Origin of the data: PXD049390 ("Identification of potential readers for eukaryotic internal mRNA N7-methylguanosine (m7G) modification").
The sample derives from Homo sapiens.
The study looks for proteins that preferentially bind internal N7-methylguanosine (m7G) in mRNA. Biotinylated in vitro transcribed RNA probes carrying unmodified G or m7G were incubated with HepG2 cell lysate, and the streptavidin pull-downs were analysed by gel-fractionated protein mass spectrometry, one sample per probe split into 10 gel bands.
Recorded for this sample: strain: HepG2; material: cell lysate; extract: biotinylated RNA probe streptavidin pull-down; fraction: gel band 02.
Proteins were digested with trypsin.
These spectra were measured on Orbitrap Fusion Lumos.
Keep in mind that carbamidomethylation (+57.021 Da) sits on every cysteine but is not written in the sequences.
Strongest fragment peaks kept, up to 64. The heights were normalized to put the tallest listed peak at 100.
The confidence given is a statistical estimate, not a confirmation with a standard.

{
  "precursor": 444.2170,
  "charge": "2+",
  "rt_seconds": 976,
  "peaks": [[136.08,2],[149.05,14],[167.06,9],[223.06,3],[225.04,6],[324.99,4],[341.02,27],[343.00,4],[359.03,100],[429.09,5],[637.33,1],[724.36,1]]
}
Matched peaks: immonium Y at 136.08; y5 at 637.33; y6 at 724.36
Top candidate: YSELYGR
How sure: 90%
Competing matches: nothing close
Mods: none; Share of listed intensity explained: 3%; Backbone bonds with an ion: 2 of 6; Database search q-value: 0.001; Neutral mass: 886.419 Da